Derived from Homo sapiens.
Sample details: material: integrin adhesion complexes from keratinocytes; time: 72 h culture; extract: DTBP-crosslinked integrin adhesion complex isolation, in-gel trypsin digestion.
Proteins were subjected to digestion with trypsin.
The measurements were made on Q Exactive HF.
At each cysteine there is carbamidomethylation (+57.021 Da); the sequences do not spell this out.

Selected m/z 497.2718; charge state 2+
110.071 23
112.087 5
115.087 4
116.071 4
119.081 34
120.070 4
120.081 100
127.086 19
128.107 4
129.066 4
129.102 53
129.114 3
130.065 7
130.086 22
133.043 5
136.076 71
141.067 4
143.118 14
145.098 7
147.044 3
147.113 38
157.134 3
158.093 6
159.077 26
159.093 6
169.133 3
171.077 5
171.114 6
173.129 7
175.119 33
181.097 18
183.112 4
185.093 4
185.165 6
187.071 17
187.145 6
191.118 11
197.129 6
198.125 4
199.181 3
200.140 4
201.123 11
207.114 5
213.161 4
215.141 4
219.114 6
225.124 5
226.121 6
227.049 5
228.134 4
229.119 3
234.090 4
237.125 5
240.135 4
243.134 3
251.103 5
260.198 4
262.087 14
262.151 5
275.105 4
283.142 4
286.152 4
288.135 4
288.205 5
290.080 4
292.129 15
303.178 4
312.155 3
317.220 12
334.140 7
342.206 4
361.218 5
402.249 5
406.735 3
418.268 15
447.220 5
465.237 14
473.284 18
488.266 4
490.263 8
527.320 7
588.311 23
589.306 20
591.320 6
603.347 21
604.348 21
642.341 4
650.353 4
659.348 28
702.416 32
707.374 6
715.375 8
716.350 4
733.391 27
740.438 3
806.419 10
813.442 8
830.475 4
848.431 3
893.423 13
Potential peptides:
* YQVLEVSR, very strong
Modifications: none | Mass error: -0.0 ppm | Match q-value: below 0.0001 | Taxon: Homo sapiens | Precursor neutral mass: 992.529 Da | Residues the ladder does not order: none
Peak assignments:
imm Y: 136.08
y1: 175.12
y6: 702.42
y5: 603.35
b2: 292.13
y7-NH3: 813.44
y4: 490.26
y1-NH3: 158.09
y3: 361.22
y4-NH3^2+: 237.13
imm R-NH3: 112.09
y2: 262.15
b2-NH3: 275.11
y7: 830.48
precursor-H2O^2+: 488.27
imm R: 129.11
y7-H2O^2+: 406.74